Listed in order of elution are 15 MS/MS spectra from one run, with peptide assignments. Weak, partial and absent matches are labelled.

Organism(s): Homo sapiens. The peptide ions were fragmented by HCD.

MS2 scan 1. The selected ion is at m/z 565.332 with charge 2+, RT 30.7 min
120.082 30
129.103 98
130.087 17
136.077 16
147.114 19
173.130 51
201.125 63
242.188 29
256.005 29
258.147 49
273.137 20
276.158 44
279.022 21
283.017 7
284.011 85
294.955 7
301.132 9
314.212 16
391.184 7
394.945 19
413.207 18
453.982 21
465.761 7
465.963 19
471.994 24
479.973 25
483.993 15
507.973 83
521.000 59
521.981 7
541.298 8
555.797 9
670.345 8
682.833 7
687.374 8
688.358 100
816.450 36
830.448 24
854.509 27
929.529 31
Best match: SLIKPSIN(+0.98)EK, probability 99%
Chemical formula: C50H88N12O17
Backbone bonds with an ion: 6 of 9
Organism: Homo sapiens
Precursor neutral mass: 1128.649 Da
Peak labels: y6 688.36, y1-18 129.10, b2 201.13, a2 173.13, y2-18 258.15, y2 276.16, y7 816.45, y8 929.53, b8 854.51, y1 147.11, internal PSIN(+0.98) 413.21, y1-17 130.09, b3 314.21, y6-18 670.35, y3 391.18

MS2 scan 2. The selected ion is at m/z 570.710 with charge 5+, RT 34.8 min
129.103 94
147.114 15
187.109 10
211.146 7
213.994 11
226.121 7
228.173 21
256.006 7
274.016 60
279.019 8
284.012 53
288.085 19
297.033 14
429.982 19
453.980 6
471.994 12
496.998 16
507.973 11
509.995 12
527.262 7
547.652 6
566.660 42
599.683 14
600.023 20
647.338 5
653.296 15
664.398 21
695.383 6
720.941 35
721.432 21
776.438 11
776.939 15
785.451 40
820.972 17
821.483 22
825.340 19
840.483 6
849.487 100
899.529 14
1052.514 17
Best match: VKPQ(+0.98)GPSADGDVGAELTRPLDKNEVKK, probability 75%; or VKPQGPSADGDVGAELTRPLDKNEVKK as its M+1 isotope, probability 15%
Organism: Homo sapiens
Precursor neutral mass: 2848.514 Da
Peak labels, assuming the first: y15(2+) 849.49, y1-18 129.10, y15(3+) 566.66, y13(2+) 785.45, y12(2+) 720.94, y11(2+) 664.40, b2 228.17, y16(3+)+i 600.02, internal DGD 288.09, y14(2+) 820.97, y13-17(2+) 776.94, y1 147.11, y16(3+) 599.68, y13-18(2+) 776.44, b2-17 211.15, y15-18(2+) 840.48, y14(3+) 547.65, b7 695.38

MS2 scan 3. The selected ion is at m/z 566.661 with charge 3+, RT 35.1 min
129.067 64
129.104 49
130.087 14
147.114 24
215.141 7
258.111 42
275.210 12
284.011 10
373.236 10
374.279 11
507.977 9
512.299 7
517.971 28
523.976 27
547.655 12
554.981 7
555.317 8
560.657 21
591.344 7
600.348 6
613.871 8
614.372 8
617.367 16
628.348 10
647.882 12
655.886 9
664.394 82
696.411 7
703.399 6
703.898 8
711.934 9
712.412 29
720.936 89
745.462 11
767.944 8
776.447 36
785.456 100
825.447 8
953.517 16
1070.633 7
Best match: GAELTRPLDKNEVKK, probability 99%
Chemical formula: C73H128N22O24
Backbone bonds with an ion: 11 of 14
Organism: Homo sapiens
Precursor neutral mass: 1696.961 Da
Peak labels: y13(2+) 785.46, y12(2+) 720.94, y11(2+) 664.39, b2 129.07, y1-18 129.10, b3 258.11, y13-18(2+) 776.45, y13(3+) 523.98, y1 147.11, precursor-18(3+) 560.66, b9 953.52, y5 617.37, y1-17 130.09, y2 275.21, y14(3+) 547.66, y6 745.46, y3 374.28, b6 628.35, y6(2+) 373.24, y12-18(2+) 711.93, y11-17(2+) 655.89, y10(2+)+i 614.37, y10(2+) 613.87, y9 1070.63, internal LT 215.14, a6 600.35

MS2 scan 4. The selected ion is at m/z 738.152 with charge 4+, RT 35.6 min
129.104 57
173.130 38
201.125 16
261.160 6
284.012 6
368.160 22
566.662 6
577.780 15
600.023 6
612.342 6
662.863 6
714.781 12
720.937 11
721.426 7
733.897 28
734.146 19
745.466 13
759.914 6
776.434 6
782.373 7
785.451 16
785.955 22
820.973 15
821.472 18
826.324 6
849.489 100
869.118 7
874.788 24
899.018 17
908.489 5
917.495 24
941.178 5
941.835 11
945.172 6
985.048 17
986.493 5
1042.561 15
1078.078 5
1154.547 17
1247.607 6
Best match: TVKPQGPSADGDVGAELTRPLDKNEVKK, probability 90%
Chemical formula: C126H213N37O44
Backbone bonds with an ion: 10 of 27
Organism: Homo sapiens
Precursor neutral mass: 2948.579 Da
Peak labels: y15(2+) 849.49, y1-18 129.10, a2 173.13, precursor-17(4+) 733.90, y13(2+)+i 785.96, precursor-17(4+)+i 734.15, y14(2+)+i 821.47, y18(2+) 985.05, y16(2+) 899.02, b2 201.13, y13(2+) 785.45, y14(2+) 820.97, y19(2+) 1042.56, y6 745.47, y12(2+) 720.94, y15(3+) 566.66, y20(2+) 1078.08

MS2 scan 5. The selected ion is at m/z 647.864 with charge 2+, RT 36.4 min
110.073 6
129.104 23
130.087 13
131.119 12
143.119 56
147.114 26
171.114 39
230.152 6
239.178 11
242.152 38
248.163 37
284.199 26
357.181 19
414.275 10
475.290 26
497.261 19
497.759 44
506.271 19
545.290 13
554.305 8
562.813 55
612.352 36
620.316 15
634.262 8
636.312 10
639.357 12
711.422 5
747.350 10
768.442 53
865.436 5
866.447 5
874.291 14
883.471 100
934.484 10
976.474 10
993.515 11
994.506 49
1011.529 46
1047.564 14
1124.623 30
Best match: GIIQDGVHNITK, probability 99%
Chemical formula: C56H95N17O18
Backbone bonds with an ion: 10 of 11
Organism: Homo sapiens
Precursor neutral mass: 1293.713 Da
Peak labels: y8 883.47, a2 143.12, y10(2+) 562.81, y7 768.44, y9-17 994.51, y9 1011.53, y9-17(2+) 497.76, b2 171.11, internal IQ 242.15, y2 248.16, y5 612.35, y10 1124.62, y1 147.11, b3 284.20, y4 475.29, y1-18 129.10, y9-18(2+) 497.26, y9(2+) 506.27, internal IQD 357.18, b10 1047.56, y1-17 130.09, precursor-17(2+) 639.36, y9-18 993.52, b9 934.48, Imm-H 110.07, y2-18 230.15, y8-17 866.45, y6 711.42

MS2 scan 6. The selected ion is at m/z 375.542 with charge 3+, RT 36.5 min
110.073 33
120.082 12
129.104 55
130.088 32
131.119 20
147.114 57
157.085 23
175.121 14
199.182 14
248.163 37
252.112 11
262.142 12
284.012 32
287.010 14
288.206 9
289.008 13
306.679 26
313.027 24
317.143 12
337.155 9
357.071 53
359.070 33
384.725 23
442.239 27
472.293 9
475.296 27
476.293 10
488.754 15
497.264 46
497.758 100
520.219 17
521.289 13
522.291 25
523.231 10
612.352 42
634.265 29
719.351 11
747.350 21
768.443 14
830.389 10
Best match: IQDGVHNITK, probability 99%
Chemical formula: C48H81N15O16
Backbone bonds with an ion: 6 of 9
Organism: Homo sapiens
Precursor neutral mass: 1123.604 Da
Peak labels: y9-17(2+) 497.76, y1 147.11, y1-18 129.10, y9-18(2+) 497.26, y5 612.35, y2 248.16, Imm-H 110.07, y1-17 130.09, y8(2+) 442.24, y4 475.30, y5(2+) 306.68, y7(2+) 384.73, b7-17 747.35, y7 768.44, internal HN 252.11

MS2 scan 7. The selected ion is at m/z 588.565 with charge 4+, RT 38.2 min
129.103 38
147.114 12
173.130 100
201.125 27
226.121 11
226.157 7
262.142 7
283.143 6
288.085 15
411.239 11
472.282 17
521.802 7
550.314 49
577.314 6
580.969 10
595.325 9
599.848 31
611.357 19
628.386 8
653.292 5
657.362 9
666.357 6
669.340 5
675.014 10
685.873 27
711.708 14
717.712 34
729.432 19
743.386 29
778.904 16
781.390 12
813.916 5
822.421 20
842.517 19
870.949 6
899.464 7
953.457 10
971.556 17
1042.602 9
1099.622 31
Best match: TVKPQGPSADGDVGAELTRPLDK, probability 99%
Chemical formula: C100H167N29O36
Backbone bonds with an ion: 19 of 22
Organism: Homo sapiens
Precursor neutral mass: 2350.231 Da
Peak labels: a2 173.13, y10(2+) 550.31, y1-18 129.10, y21(3+) 717.71, y11(2+) 599.85, y10 1099.62, y14(2+) 743.39, y13(2+) 685.87, b2 201.13, y16(2+) 822.42, b6 611.36, y6 729.43, y7 842.52, y8 971.56, y4 472.28, y15(2+) 778.90, internal DGD 288.09, y1 147.11, internal KPQG 411.24, internal PQ 226.12, y17(3+) 580.97, y20(3+) 675.01, y12(2+) 657.36, y9 1042.60, y5 628.39, y2 262.14, y18(2+) 899.46, y9(2+) 521.80, internal KP 226.16, internal PQG 283.14, y17(2+) 870.95, y16-17(2+) 813.92

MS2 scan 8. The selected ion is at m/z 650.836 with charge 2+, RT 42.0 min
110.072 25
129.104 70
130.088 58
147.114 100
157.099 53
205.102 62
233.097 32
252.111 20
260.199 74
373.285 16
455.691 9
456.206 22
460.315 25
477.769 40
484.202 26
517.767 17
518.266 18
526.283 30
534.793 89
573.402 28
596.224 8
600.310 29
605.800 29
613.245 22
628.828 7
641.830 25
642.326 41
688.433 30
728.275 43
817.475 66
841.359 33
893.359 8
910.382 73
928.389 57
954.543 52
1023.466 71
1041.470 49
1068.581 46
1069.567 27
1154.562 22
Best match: TMNHEDLSLLK, probability 99%
Chemical formula: C55H93N15O19S
Backbone bonds with an ion: 10 of 10
Organism: Homo sapiens
Precursor neutral mass: 1299.657 Da
Peak labels: y1 147.11, y9(2+) 534.79, y2 260.20, b8-18 910.38, b9-18 1023.47, y1-18 129.10, y7 817.48, a2 205.10, y1-17 130.09, b8 928.39, y8 954.54, b9 1041.47, y9 1068.58, b6 728.28, precursor-17(2+) 642.33, y8(2+) 477.77, b7 841.36, b2 233.10, y9-17(2+) 526.28, y6 688.43, y10(2+) 600.31, y5 573.40, b4 484.20, Imm-H 110.07, precursor-18(2+) 641.83, y4 460.32, a4 456.21, b10 1154.56, b5 613.25, internal NH 252.11, y3 373.29, b8-18(2+) 455.69, b5-17 596.22

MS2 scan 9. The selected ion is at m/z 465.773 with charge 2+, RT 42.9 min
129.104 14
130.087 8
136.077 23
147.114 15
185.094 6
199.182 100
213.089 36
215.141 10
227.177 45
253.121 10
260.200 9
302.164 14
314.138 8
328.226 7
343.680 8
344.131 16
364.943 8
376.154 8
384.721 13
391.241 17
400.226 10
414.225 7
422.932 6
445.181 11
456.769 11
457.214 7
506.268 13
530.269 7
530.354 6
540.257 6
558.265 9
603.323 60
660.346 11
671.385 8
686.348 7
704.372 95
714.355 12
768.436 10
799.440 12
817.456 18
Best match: LLTPDMLK, probability 99%
Chemical formula: C42H75N9O12S
Backbone bonds with an ion: 7 of 7
Organism: Homo sapiens
Precursor neutral mass: 929.531 Da
Peak labels: a2 199.18, y6 704.37, y5 603.32, b2 227.18, internal PD 213.09, y7 817.46, y3 391.24, internal PDM 344.13, y1 147.11, y5(2+) 302.16, y1-18 129.10, y4 506.27, y7-18 799.44, internal TPDM 445.18, precursor-18(2+) 456.77, internal LT 215.14, y7-18(2+) 400.23, y2 260.20, y1-17 130.09, internal TPD 314.14, y6-18(2+) 343.68, internal PDML 457.21, b3 328.23, internal PD-28 185.09

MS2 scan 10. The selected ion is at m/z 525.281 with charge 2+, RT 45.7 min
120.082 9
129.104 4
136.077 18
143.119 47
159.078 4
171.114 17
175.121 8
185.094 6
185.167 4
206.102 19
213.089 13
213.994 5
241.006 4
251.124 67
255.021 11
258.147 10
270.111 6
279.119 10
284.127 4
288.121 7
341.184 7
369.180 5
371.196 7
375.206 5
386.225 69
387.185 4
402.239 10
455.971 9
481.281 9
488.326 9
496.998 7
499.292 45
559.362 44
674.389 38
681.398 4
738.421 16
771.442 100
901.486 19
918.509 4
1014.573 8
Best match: MFPDASLIR, probability 99%
Chemical formula: C47H76N12O13S
Backbone bonds with an ion: 6 of 8
Organism: Homo sapiens
Precursor neutral mass: 1048.547 Da
Peak labels: y7 771.44, y7(2+) 386.23, a2 251.12, y5 559.36, y6 674.39, y8-17 901.49, internal PD 213.09, b2 279.12, Imm-F 120.08, y4 488.33, y1 175.12, internal PD-28 185.09, internal AS 159.08, internal PDA 284.13, y8 918.51

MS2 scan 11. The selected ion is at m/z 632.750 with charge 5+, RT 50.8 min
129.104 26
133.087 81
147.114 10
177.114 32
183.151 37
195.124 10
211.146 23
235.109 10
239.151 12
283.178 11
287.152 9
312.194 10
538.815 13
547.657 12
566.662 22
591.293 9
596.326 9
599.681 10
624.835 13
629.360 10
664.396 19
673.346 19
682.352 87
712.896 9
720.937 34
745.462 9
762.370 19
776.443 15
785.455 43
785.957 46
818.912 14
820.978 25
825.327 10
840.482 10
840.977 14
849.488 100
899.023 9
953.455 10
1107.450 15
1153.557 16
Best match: PLTVKPQGPSADGDVGAELTRPLDKNEVKK, probability 90%
Chemical formula: C137H231N39O46
Backbone bonds with an ion: 13 of 29
Organism: Homo sapiens
Precursor neutral mass: 3158.714 Da
Peak labels: y15(2+) 849.49, b14(2+) 682.35, y13(2+)+i 785.96, y13(2+) 785.46, a2 183.15, y12(2+) 720.94, y1-18 129.10, y14(2+) 820.98, b2 211.15, y15(3+) 566.66, b14-18(2+) 673.35, y11(2+) 664.40, y13-18(2+) 776.44, y15-17(2+) 840.98, b11(2+) 538.82, b13(2+) 624.84, y14(3+) 547.66, y1 147.11, y15-18(2+) 840.48, y16(3+) 599.68, b3 312.19, b12(2+) 596.33, y6 745.46, y16(2+) 899.02

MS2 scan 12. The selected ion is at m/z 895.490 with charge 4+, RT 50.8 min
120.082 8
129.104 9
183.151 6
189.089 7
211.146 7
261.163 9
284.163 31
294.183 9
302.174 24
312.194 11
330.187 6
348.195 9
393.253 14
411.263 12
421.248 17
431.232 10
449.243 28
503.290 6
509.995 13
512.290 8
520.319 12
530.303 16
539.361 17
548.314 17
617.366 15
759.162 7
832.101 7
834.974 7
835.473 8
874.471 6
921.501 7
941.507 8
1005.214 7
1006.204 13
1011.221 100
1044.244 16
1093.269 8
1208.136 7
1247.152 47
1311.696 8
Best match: TSLFVPLTVKPQGPSADGDVGAELTRPLDKNEVK, probability 60%
Precursor neutral mass: 3577.931 Da
Peak labels: y29(3+) 1011.22, y24(2+) 1247.15, b3-18 284.16, b4 449.24, b3 302.17, internal PLTVK 539.36, a4 421.25, b5 548.31, b5-18 530.30, y30(3+) 1044.24, y5 617.37, internal VPLT 411.26, a5 520.32, internal PLT 312.19, b4-18 431.23, internal LF 261.16, internal SLF 348.20, y1-18 129.10, internal PLT-18 294.18, y15(2+)+i 835.47, Imm-F 120.08, y31(3+) 1093.27, y15(2+) 834.97, b2 189.09, internal PL 211.15, internal PL-28 183.15, internal SLF-18 330.19, y25(3+) 874.47

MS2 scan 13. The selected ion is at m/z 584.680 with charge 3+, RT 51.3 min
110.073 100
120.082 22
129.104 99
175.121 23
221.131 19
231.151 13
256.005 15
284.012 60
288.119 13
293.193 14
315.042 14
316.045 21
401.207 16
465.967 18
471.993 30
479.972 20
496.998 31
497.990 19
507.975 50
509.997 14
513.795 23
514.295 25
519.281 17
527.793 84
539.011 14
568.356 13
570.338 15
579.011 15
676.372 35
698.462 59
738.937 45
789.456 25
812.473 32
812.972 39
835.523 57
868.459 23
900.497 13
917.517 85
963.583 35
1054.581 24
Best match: KFSAELIQHIPLSLR, probability 99%
Chemical formula: C81H134N22O21
Backbone bonds with an ion: 8 of 14
Organism: Homo sapiens
Precursor neutral mass: 1751.018 Da
Peak labels: Imm-H 110.07, b8 917.52, b9(2+) 527.79, y6 698.46, y7 835.52, y13(2+) 738.94, y14(2+)+i 812.97, y8 963.58, b6 676.37, y14(2+) 812.47, b7 789.46, b9 1054.58, y1 175.12, Imm-F 120.08, b9-17(2+) 519.28, internal SAEL 401.21, precursor-17(3+) 579.01, y5(2+) 293.19, y5-17 568.36, b8-17 900.50

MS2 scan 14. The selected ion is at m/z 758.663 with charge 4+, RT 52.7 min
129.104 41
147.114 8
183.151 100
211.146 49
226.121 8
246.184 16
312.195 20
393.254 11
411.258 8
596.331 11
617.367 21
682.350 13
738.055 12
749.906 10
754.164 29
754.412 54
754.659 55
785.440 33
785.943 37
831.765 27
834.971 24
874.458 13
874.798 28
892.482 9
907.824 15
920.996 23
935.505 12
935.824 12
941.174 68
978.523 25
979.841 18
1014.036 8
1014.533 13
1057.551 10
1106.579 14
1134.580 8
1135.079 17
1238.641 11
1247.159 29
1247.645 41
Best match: PLTVKPQGPSADGDVGAELTRPLDKNEVK, probability 99%
Chemical formula: C131H219N37O45
Backbone bonds with an ion: 15 of 28
Organism: Homo sapiens
Precursor neutral mass: 3030.623 Da
Peak labels: a2 183.15, y27(3+) 941.17, precursor-17(4+)+i 754.66, precursor-17(4+) 754.41, b2 211.15, y1-18 129.10, y14(2+)+i 785.94, y14(2+) 785.44, precursor-18(4+) 754.16, y24(2+) 1247.16, y25(3+)+i 874.80, y24(3+) 831.77, y18(2+) 978.52, y15(2+) 834.97, y17(2+) 921.00, y5 617.37, b3 312.20, y22(2+)+i 1135.08, y2 246.18, y19(2+)+i 1014.53, y25(3+) 874.46, b14(2+) 682.35, b4-18 393.25, b12(2+) 596.33, y24-17(2+) 1238.64, y20(2+) 1057.55, y16(2+) 892.48, y19(2+) 1014.04, y1 147.11, internal PQ 226.12, b4 411.26, y22(2+) 1134.58

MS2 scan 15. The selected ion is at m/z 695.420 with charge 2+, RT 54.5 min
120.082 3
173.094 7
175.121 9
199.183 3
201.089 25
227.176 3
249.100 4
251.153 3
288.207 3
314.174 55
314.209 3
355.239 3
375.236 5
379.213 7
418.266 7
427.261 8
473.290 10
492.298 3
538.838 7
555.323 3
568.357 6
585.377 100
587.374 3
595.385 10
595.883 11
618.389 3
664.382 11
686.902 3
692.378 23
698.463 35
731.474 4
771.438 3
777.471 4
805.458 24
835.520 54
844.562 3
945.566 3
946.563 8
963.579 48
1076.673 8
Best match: AELIQHIPLSLR, probability 99%
Chemical formula: C63H108N18O17
Backbone bonds with an ion: 9 of 11
Organism: Homo sapiens
Precursor neutral mass: 1388.825 Da
Peak labels: y5 585.38, b3 314.17, y7 835.52, y8 963.58, y6 698.46, b2 201.09, b7 805.46, b6 692.38, y10(2+)+i 595.88, a6 664.38, y8-18(2+) 473.29, y10(2+) 595.39, y1 175.12, y8-17 946.56, y9 1076.67, b4 427.26, y9(2+) 538.84, a2 173.09, y7(2+) 418.27, internal IQH 379.21, y5-17 568.36, y3 375.24, a7 777.47, internal LI-28 199.18, y2 288.21, internal HI 251.15, internal LIQH 492.30, internal LI 227.18, precursor-17(2+) 686.90, y8-18 945.57, internal LSL 314.21, b5 555.32, internal LIQ 355.24